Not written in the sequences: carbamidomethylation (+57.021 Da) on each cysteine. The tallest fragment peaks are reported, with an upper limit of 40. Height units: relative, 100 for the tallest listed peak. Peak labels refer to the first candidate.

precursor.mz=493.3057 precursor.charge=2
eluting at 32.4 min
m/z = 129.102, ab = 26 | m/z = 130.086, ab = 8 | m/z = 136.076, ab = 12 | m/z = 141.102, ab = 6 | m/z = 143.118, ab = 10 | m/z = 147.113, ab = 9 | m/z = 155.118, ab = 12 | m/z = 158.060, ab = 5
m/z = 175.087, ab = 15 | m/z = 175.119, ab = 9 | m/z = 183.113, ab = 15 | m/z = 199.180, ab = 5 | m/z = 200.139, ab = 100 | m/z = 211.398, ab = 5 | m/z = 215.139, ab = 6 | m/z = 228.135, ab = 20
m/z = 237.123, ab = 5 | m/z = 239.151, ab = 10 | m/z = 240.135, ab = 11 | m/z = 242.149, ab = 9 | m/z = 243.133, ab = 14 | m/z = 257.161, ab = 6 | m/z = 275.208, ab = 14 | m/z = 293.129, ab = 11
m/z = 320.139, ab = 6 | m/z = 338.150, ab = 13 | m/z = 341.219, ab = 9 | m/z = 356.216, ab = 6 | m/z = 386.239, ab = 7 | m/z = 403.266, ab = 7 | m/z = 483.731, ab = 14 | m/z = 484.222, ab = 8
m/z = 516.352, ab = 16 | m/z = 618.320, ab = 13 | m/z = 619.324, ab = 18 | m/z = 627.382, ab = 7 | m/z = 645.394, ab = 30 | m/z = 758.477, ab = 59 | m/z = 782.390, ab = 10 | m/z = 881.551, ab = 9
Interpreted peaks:
147.11	y1 +K
275.21	y2 +K
403.27	y3 +Q
516.35	y4 +I
645.39	y5 +E
758.48	y6 +L
228.14	b2 +NL
341.22	b3 +L
129.10	y1-H2O
130.09	y1-NH3
386.24	y3-NH3
627.38	y5-H2O
200.14	a2
215.14	int. LE-CO
242.15	int. IQ
243.13	int. LE
257.16	int. QK
356.22	int. LLE
Sequence: NLLEIQKK (prob. 99%)
PTMs: none | Precursor error: +0.1 ppm | Explained intensity: 61% | Organism: Clostridioides difficile

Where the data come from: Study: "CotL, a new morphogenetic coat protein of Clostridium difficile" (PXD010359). The analysed material came from Clostridioides difficile 630. Experimental condition: strain: 630; material: spores; extract: total spore proteins, urea 8 M. Peptides were generated by digestion with trypsin. Precursors were fragmented using HCD; instrument: Q Exactive HF.